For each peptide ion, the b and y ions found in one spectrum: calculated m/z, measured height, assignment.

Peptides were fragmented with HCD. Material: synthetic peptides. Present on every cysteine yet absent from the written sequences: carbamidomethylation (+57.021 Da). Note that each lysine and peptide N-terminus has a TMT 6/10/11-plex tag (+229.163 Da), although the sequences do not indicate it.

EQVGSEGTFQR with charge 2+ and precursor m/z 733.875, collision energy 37
175.119 100 "y1+"
303.178 9 "y2+"
359.213 80 "b1+"
450.246 9 "y3+"
487.271 94 "b2+"
551.294 4 "y4+"
586.340 45 "b3+"
608.315 68 "y5+"
643.361 30 "b4+"
730.393 35 "b5+"
737.358 10 "y6+"
824.390 13 "y7+"
859.436 44 "b6+"
881.411 69 "y8+"
916.457 33 "b7+"
980.480 41 "y9+"
1017.505 51 "b8+"
1108.538 50 "y10+"
1164.573 20 "b9+"
1292.632 31 "b10+"

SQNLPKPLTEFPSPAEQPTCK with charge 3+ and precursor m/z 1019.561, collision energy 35
317.202 9 "b1+"
367.707 3 "y4++"
376.276 18 "y1+"
445.261 9 "b2+"
536.306 17 "y2+"
559.304 32 "b3+"
563.853 41 "b6++"
580.303 8 "y8++"
612.379 2 "b7++"
637.354 9 "y3+"
668.921 14 "b8++"
672.388 39 "b4+"
719.445 15 "b9++"
734.407 100 "y4+"
745.879 2 "y11++"
769.441 4 "b5+"
783.966 56 "b10++"
857.501 31 "b11++"
862.465 13 "y5+"
906.027 4 "b12++"
949.543 10 "b13++"
991.508 9 "y6+"
1033.588 3 "b15++"
1062.545 6 "y7+"
1098.109 3 "b16++"
1126.698 18 "b6+"
1144.622 2 "y16++"
1159.598 30 "y8+"
1162.139 2 "b17++"
1193.148 5 "y17++"
1246.630 11 "y9+"
1336.835 3 "b8+"
1343.683 32 "y10+"
1437.883 2 "b9+"
1490.751 6 "y11+"
1566.926 7 "b10+"
1619.794 2 "y12+"
1713.994 5 "b11+"
1720.841 2 "y13+"
1898.079 1 "b13+"
1930.978 3 "y15+"

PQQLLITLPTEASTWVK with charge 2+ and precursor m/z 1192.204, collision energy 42
376.276 65 "y1+"
455.282 37 "b2+"
475.344 27 "y2+"
583.340 100 "b3+"
661.423 24 "y3+"
696.424 99 "b4+"
762.471 11 "y4+"
809.508 86 "b5+"
849.503 10 "y5+"
920.540 6 "y6+"
922.592 38 "b6+"
1023.640 23 "b7+"
1136.724 5 "b8+"
1247.683 13 "y9+"

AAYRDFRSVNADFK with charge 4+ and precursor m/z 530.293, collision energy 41
262.176 5 "y2++"
301.207 11 "b1+"
346.208 9 "b4++"
355.208 18 "y4++"
370.540 12 "b7+++"
372.244 21 "b2+"
376.276 100 "y1+"
399.551 3 "b8+++"
403.722 30 "b5++"
412.229 1 "y5++"
432.573 1 "b9+++"
438.245 4 "y9+++"
470.588 7 "b10+++"
477.256 5 "b6++"
494.267 2 "b11+++"
523.344 83 "y2+"
532.609 60 "b12+++"
535.308 12 "b3+"
555.306 4 "b7++"
606.655 3 "y13+++"
638.371 25 "y3+"
648.357 11 "b9++"
656.864 18 "y9++"
691.409 3 "b4+"
705.378 5 "b10++"
709.408 11 "y4+"
714.378 6 "y10++"
740.897 3 "b11++"
798.410 12 "b12++"
806.436 6 "b5+"
823.451 5 "y5+"

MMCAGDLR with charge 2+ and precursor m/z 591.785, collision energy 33
175.119 10 "y1+"
288.203 100 "y2+"
361.211 7 "b1+"
492.251 5 "b2+"
652.282 4 "b3+"
691.319 1 "y6+"
723.319 2 "b4+"
780.340 2 "b5+"
822.360 3 "y7+"
895.367 59 "b6+"
1008.451 2 "b7+"